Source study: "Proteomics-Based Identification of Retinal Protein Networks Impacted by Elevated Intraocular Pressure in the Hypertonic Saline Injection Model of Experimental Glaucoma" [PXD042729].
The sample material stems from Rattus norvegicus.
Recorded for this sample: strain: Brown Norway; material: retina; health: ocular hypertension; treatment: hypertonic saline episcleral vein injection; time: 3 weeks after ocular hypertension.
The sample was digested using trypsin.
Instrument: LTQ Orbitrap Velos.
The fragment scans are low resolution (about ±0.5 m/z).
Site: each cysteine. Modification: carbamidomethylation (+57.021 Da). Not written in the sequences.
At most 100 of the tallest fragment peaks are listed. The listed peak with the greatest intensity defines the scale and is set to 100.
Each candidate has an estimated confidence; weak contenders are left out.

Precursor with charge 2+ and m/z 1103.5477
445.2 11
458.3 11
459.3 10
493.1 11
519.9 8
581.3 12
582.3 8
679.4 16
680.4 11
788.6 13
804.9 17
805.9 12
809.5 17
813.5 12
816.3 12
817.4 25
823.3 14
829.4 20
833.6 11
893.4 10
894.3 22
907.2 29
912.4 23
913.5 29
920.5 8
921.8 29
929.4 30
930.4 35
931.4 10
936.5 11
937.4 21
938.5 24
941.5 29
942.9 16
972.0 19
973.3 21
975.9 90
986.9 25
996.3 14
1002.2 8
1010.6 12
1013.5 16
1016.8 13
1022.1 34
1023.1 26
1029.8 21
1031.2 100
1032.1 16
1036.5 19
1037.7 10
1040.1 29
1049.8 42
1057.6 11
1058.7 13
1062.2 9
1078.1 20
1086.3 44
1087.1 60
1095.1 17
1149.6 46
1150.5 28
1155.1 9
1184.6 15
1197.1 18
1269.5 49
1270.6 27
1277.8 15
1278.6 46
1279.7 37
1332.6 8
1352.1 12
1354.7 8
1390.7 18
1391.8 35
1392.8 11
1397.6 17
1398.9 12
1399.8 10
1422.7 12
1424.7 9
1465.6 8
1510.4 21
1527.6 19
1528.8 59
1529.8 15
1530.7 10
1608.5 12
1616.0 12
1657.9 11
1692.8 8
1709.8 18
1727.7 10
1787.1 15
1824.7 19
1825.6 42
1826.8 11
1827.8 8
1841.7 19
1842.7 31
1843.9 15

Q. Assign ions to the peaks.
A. 581.3 y5; 809.5 y7 +EV; 937.4 y8 +Q; 1036.5 y9 +V; 1149.6 y10 +L; 1277.8 y11 +K; 1390.7 y12 +I; 679.4 b5; 816.3 b6 +H; 929.4 b7 +I; 1057.6 b8 +K; 1269.5 b10 +LV; 1397.6 b11 +Q; 1841.7 b15; 920.5 y8-NH3; 1709.8 b14-NH3; 1150.5 y10 iso1; 1270.6 b10 iso1

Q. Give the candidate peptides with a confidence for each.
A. CPYEEHIKLVQEVTDFAK
Assignment confidence: firm
Lower-ranked matches: none in contention

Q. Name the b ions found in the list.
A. b5, b6, b7, b8, b10, b11 and b15.

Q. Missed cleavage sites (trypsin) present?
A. The missed-cleavage count is 1, with no cut after K8.

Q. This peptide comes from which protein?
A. Albumin (Alb, P02770), residues 58 to 75.

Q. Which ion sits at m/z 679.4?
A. The signal at m/z 679.4 corresponds to b5, namely the first 5 residues (CPYEE), charge 1+.